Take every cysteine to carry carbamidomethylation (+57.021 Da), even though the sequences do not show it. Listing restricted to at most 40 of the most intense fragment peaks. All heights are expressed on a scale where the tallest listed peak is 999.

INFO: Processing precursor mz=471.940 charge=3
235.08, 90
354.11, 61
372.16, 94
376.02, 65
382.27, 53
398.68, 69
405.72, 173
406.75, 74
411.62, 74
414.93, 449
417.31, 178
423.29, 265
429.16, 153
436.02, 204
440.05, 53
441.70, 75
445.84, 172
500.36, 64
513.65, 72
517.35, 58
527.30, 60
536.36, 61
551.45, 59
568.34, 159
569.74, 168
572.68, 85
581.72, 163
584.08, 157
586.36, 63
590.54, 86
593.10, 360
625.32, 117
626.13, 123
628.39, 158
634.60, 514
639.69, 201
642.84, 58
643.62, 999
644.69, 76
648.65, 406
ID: KTIKDTVKKHSE, 99%
Modifications: none
Calculated mass: 1412.7987 Da
Intensity explained: 40%
Cleavages seen: 8 of 11
Organism: Schizosaccharomyces pombe
Precursor neutral mass: 1412.798 Da
Residues whose order the peaks leave open: K4-D5, T6-V7, S11-E12
Annotated peaks:
235.08, 90 "y2"
354.11, 61 "y3-H2O"
372.16, 94 "y3"
376.02, 65 "none"
382.27, 53 "none"
398.68, 69 "none"
405.72, 173 "none"
406.75, 74 "none"
411.62, 74 "none"
414.93, 449 "y7 2+"
417.31, 178 "none"
423.29, 265 "none"
429.16, 153 "none"
436.02, 204 "none"
440.05, 53 "none"
441.70, 75 "none"
445.84, 172 "none"
500.36, 64 "y4"
513.65, 72 "none"
517.35, 58 "none"
527.30, 60 "none"
536.36, 61 "y9 2+"
551.45, 59 "none"
568.34, 159 "b5-H2O"
569.74, 168 "none"
572.68, 85 "none"
581.72, 163 "none"
584.08, 157 "none"
586.36, 63 "b5"
590.54, 86 "b10 2+"
593.10, 360 "y10 2+"
625.32, 117 "none"
626.13, 123 "none"
628.39, 158 "y5"
634.60, 514 "none"
639.69, 201 "none"
642.84, 58 "none"
643.62, 999 "y11 2+"
644.69, 76 "none"
648.65, 406 "none"

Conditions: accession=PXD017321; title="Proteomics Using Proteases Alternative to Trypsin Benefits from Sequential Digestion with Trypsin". Sample organism: Schizosaccharomyces pombe OY26. Conditions of this sample: strain: oy26; material: whole cell lysate; extract: in-gel digest with GluC. Enzyme: Glu-C. Mass spectrometer LTQ Orbitrap Elite, fragmentation CID. MS2 resolution: low (0.5 m/z tolerance).